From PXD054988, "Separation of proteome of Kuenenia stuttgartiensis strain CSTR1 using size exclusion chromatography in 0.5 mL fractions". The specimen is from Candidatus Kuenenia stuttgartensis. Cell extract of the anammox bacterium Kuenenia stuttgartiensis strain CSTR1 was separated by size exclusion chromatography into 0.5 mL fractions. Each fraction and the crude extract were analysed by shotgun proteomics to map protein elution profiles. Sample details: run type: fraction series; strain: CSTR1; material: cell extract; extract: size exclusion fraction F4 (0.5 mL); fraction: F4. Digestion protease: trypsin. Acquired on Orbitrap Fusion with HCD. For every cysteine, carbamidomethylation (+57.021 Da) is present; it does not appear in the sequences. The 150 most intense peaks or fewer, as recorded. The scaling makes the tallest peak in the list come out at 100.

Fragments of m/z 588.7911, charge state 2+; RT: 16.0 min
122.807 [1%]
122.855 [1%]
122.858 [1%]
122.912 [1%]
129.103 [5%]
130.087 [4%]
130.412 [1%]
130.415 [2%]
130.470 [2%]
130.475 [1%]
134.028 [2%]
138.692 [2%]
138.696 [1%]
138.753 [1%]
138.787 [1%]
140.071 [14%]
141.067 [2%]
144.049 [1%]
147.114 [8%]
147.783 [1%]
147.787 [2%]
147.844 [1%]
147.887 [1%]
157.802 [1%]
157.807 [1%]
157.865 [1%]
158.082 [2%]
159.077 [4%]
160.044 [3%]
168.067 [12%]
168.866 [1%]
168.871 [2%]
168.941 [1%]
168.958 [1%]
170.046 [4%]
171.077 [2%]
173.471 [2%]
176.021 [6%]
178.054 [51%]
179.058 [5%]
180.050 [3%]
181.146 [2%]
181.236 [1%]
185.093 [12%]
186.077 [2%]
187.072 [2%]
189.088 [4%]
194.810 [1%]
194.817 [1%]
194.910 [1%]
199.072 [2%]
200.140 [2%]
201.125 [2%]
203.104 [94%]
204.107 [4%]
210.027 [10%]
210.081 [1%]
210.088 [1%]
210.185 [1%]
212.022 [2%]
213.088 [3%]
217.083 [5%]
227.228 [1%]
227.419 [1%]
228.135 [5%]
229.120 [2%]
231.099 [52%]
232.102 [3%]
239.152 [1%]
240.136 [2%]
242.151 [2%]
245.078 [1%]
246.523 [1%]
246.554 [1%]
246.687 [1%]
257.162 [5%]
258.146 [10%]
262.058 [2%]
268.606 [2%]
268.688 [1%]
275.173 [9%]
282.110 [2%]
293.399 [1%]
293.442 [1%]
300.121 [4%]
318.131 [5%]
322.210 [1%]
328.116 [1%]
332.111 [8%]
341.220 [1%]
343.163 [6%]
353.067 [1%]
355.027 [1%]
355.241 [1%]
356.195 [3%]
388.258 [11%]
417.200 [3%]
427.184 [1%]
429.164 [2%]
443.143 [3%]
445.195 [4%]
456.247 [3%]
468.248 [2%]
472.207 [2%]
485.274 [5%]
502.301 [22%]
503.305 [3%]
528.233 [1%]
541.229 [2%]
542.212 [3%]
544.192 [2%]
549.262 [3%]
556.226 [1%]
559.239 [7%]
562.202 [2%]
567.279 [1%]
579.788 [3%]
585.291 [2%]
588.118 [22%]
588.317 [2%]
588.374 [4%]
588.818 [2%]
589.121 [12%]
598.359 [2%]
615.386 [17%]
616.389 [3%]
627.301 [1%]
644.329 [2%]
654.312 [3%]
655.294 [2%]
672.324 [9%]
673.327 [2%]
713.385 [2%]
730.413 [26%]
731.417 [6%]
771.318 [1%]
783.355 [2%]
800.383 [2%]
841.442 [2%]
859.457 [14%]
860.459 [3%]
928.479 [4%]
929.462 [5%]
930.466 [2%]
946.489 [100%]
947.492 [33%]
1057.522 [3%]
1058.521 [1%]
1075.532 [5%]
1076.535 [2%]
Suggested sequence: TESEDINLQK (0.99)
Molecular formula: C48H81N13O21
Calculated mass: 1175.5670 Da
Matched intensity: 64%
Bond coverage: 9 of 9
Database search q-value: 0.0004
Organism: Kuenenia stuttgartiensis
Order taken from the database: none
Explained peaks: 129.103 -> y1-H2O | 130.087 -> y1-NH3 | 147.114 -> y1 | 189.088 -> int(ES-CO) | 199.072 -> int(ES-H2O) | 200.140 -> int(IN-CO) | 201.125 -> int(DI-CO) | 203.104 -> a2 | 204.107 -> a2 isotope | 213.088 -> b2-H2O | 217.083 -> int(ES) | 228.135 -> int(IN) | 229.120 -> int(DI) | 231.099 -> b2 | 232.102 -> b2 isotope | 242.151 -> int(LQ) | 245.078 -> int(ED) | 257.162 -> y2-H2O | 258.146 -> y2-NH3 | 275.173 -> y2 | 300.121 -> b3-H2O | 318.131 -> b3 | 332.111 -> int(SED) | 341.220 -> int(INL) | 343.163 -> int(DIN) | 356.195 -> int(NLQ) | 388.258 -> y3 | 429.164 -> b4-H2O | 445.195 -> int(SEDI) | 456.247 -> int(DINL) | 472.207 -> int(EDIN) | 485.274 -> y4-NH3 | 502.301 -> y4 | 503.305 -> y4 isotope | 544.192 -> b5-H2O | 562.202 -> b5 | 579.788 -> prec-H2O++ | 598.359 -> y5-NH3 | 615.386 -> y5 | 616.389 -> y5 isotope | 713.385 -> y6-NH3 | 730.413 -> y6 | 731.417 -> y6 isotope | 771.318 -> b7-H2O | 841.442 -> y7-H2O | 859.457 -> y7 | 860.459 -> y7 isotope | 928.479 -> y8-H2O | 929.462 -> y8-NH3 | 930.466 -> y8-NH3 isotope | 946.489 -> y8 | 947.492 -> y8 isotope | 1057.522 -> y9-H2O | 1058.521 -> y9-H2O isotope | 1075.532 -> y9 | 1076.535 -> y9 isotope